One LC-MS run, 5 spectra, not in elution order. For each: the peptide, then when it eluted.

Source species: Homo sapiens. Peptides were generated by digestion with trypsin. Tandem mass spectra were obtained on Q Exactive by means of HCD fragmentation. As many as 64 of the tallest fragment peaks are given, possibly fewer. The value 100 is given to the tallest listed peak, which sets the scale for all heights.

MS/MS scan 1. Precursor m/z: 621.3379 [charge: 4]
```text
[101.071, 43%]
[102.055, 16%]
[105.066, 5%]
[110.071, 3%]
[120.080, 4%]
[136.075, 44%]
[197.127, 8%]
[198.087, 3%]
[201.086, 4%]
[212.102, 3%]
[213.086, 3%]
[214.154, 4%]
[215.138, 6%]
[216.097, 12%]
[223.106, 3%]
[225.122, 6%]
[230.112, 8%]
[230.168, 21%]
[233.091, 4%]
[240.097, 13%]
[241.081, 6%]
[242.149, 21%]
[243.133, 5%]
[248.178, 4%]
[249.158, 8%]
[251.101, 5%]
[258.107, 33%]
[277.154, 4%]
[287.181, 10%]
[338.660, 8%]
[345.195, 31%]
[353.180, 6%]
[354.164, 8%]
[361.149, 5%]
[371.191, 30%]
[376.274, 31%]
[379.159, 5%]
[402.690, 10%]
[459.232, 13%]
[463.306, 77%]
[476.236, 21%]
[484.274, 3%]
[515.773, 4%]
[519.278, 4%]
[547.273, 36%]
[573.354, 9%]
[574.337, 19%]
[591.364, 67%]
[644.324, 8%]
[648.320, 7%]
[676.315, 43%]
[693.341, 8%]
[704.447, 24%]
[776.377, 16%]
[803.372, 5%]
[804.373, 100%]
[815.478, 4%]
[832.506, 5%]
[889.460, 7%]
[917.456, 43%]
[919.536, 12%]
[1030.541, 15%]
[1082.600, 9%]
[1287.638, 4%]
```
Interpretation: [TMT6plex]-N[Deamidated]MAEQIIQEIYSQIQSK[TMT6plex] [secure, 99%]
Ion assignments:
| m/z | ion |
|---|---|
| 804.373 | b5 |
| 463.306 | y2 |
| 591.364 | y3 |
| 136.075 | immonium Y |
| 676.315 | b4 |
| 917.456 | b6 |
| 101.071 | immonium Q |
| 547.273 | b3 |
| 258.107 | internal EQ |
| 376.274 | y1 |
| 345.195 | b1 |
| 371.191 | internal EQI |
| 704.447 | y4 |
| 230.168 | tag ion |
| 476.236 | b2 |
| 242.149 | internal QI |
| 574.337 | y3-NH3 |
| 102.055 | immonium E |
| 776.377 | a5 |
| 1030.541 | b7 |
| 240.097 | internal EQ-H2O |
| 216.097 | internal SQ |
| 919.536 | y6 |
| 287.181 | y3-H2O^2 |
| 573.354 | y3-H2O |
| 1082.600 | y7 |
| 230.112 | internal EQ-CO |
| 249.158 | internal IY-CO |
| 889.460 | a6 |
| 648.320 | a4 |
| 353.180 | internal EQI-H2O |
| 215.138 | internal EI-CO |
| 225.122 | internal EI-H2O |
| 243.133 | internal EI |
| 832.506 | y5 |
| 379.159 | internal YSQ |
| 361.149 | internal YSQ-H2O |
| 251.101 | internal YS |
| 1287.638 | b9 |
| 277.154 | internal IY |
| 201.086 | internal AE |
| 233.091 | internal YS-H2O |
| 214.154 | internal QI-CO |
| 815.478 | y5-NH3 |
| 519.278 | a3 |
| 223.106 | internal YS-CO |
| 484.274 | internal EQII |
| 198.087 | internal SQ-H2O |
RT: 72.1 min

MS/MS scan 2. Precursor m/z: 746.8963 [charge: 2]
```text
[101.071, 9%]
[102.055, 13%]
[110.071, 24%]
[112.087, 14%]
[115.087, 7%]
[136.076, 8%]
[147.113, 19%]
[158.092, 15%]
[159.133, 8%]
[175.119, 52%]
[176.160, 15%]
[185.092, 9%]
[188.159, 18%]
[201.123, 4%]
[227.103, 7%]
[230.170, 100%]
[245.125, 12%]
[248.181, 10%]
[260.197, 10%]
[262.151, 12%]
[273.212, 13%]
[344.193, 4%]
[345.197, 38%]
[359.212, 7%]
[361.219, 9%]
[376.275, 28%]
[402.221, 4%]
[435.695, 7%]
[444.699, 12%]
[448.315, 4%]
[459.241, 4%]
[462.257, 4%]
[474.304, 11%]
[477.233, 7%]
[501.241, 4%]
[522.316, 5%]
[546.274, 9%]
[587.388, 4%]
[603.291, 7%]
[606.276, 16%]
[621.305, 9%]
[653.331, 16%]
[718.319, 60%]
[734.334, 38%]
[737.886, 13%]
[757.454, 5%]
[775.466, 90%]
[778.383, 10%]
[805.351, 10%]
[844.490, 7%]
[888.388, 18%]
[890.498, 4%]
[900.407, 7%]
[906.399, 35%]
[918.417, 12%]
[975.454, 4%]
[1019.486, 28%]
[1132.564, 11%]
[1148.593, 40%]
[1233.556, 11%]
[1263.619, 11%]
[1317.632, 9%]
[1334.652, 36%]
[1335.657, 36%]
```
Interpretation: [TMT6plex]-DGGSGN[Deamidated]STIIVSR [secure, 99%]
Ion assignments:
| m/z | ion |
|---|---|
| 230.170 | tag ion |
| 775.466 | y7 |
| 718.319 | b6 |
| 175.119 | y1 |
| 1148.593 | y12 |
| 345.197 | b1 |
| 906.399 | b8 |
| 1019.486 | b9 |
| 888.388 | b8-H2O |
| 158.092 | y1-NH3 |
| 112.087 | immonium R-NH3 |
| 737.886 | precursor-H2O^2 |
| 245.125 | y2-NH3 |
| 262.151 | y2 |
| 474.304 | y4 |
| 1132.564 | b10 |
| 805.351 | b7 |
| 546.274 | b4 |
| 361.219 | y3 |
| 603.291 | b5 |
| 757.454 | y7-H2O |
| 890.498 | y8 |
| 402.221 | b2 |
| 459.241 | b3 |
| 344.193 | y3-NH3 |
| 587.388 | y5 |
RT: 30.7 min

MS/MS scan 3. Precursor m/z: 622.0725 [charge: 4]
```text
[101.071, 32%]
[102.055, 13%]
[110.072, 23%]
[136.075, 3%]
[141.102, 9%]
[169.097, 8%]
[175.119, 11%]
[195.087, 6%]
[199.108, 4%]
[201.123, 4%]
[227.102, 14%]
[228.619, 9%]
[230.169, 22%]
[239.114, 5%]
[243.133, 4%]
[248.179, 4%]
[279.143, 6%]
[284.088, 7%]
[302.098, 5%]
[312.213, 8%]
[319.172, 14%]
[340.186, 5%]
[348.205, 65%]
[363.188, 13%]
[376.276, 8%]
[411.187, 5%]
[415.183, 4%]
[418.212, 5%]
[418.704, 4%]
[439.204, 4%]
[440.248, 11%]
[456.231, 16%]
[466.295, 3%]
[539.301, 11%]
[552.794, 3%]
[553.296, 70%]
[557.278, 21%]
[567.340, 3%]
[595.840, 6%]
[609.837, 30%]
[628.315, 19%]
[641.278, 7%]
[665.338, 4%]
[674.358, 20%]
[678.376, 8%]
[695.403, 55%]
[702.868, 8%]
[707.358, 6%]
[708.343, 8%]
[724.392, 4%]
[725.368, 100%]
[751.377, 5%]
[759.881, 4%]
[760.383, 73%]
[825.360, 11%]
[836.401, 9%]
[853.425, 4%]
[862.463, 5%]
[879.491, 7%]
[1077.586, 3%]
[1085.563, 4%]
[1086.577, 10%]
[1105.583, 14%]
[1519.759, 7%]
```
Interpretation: [TMT6plex]-PRPDPSPEIEGDLQPATHGSR [secure, 99%]
Ion assignments:
| m/z | ion |
|---|---|
| 725.368 | y7 |
| 760.383 | b12^2 |
| 553.296 | b8^2 |
| 348.205 | b4^2 |
| 695.403 | b4 |
| 101.071 | immonium Q |
| 609.837 | b9^2 |
| 110.072 | immonium H |
| 230.169 | tag ion |
| 557.278 | y5 |
| 674.358 | b10^2 |
| 628.315 | y6 |
| 456.231 | y4 |
| 319.172 | y3 |
| 227.102 | internal PE |
| 1105.583 | b8 |
| 102.055 | immonium E |
| 363.188 | y7^2 |
| 440.248 | b6^2 |
| 175.119 | y1 |
| 141.102 | internal PA-CO |
| 228.619 | y4^2 |
| 836.401 | y8-NH3 |
| 678.376 | b4-NH3 |
| 702.868 | b11^2 |
| 169.097 | internal PA |
| 708.343 | y7-NH3 |
| 284.088 | internal EGD-H2O |
| 641.278 | internal PEIEGD |
| 1519.759 | b12 |
| 879.491 | b6 |
| 195.087 | internal HG |
| 707.358 | y7-H2O |
| 279.143 | y5^2 |
| 418.212 | y8-H2O^2 |
| 340.186 | internal PEI |
| 751.377 | b12-H2O^2 |
| 411.187 | internal PSPE |
| 239.114 | internal TH |
| 862.463 | b6-NH3 |
| 302.098 | internal EGD |
| 418.704 | y8-NH3^2 |
| 439.204 | y4-NH3 |
| 853.425 | y8 |
| 199.108 | internal PE-CO |
| 243.133 | internal EI |
| 415.183 | internal IEGD |
| 1077.586 | a8 |
| 466.295 | b2-NH3 |
RT: 31.3 min

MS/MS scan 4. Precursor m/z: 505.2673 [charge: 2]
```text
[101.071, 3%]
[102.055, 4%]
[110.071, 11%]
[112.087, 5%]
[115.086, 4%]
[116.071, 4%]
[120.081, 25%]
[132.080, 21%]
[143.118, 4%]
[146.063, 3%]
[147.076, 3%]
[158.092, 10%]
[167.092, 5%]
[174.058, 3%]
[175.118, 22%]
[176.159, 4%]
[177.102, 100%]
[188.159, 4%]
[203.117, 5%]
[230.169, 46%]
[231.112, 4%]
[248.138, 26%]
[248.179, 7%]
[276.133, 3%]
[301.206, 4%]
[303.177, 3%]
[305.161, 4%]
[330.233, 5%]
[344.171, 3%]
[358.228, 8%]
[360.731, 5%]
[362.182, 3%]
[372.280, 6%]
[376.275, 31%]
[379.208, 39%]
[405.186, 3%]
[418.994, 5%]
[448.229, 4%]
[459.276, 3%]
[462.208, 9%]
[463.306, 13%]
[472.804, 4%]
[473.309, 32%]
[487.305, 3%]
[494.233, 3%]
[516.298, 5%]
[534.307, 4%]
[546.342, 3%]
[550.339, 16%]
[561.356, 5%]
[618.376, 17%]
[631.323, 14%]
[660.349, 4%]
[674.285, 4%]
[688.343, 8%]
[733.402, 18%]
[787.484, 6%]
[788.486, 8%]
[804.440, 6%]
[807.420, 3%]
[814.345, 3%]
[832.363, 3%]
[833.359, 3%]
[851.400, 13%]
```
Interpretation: [TMT6plex]-QTGN[Deamidated]GFR [secure, 99%]
Ion assignments:
| m/z | ion |
|---|---|
| 230.169 | tag ion |
| 379.208 | y3 |
| 120.081 | immonium F |
| 175.118 | y1 |
| 631.323 | b4 |
| 158.092 | y1-NH3 |
| 688.343 | b5 |
| 358.228 | b1 |
| 112.087 | immonium R-NH3 |
| 516.298 | b3 |
| 330.233 | a1 |
| 660.349 | a5 |
| 305.161 | y2-NH3 |
| 494.233 | y4 |
| 459.276 | b2 |
| 362.182 | y3-NH3 |
| 276.133 | y5^2 |
| 101.071 | immonium Q |
RT: 17.0 min

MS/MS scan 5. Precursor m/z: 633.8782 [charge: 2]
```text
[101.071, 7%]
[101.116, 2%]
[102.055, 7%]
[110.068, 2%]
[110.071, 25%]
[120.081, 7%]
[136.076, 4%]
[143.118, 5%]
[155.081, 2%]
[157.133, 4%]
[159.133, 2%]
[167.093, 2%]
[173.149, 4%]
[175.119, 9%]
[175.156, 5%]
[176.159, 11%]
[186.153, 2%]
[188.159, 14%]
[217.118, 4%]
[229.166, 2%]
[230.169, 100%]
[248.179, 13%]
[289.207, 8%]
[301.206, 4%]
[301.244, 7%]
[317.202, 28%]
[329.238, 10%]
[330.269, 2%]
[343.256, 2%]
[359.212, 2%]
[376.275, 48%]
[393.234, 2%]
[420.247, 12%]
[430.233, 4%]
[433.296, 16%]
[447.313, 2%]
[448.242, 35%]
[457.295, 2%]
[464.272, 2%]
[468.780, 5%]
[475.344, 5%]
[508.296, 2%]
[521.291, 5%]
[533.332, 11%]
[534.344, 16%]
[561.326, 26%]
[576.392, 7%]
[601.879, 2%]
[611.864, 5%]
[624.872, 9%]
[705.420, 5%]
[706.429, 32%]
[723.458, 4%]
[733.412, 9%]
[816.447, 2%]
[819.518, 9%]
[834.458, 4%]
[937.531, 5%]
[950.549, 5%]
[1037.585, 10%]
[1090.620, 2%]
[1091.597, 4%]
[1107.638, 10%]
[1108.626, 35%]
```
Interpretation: [TMT6plex]-SMIATTGK[TMT6plex] [secure, 98%]
Ion assignments:
| m/z | ion |
|---|---|
| 230.169 | tag ion |
| 376.275 | y1 |
| 448.242 | b2 |
| 706.429 | y5 |
| 317.202 | b1 |
| 561.326 | b3 |
| 433.296 | y2 |
| 534.344 | y3 |
| 420.247 | a2 |
| 533.332 | a3 |
| 733.412 | b5 |
| 624.872 | precursor-H2O^2 |
| 819.518 | y6 |
| 289.207 | a1 |
| 950.549 | y7 |
| 705.420 | a5 |
| 834.458 | b6 |
| 430.233 | b2-H2O |
| 816.447 | b6-H2O |
RT: 32.1 min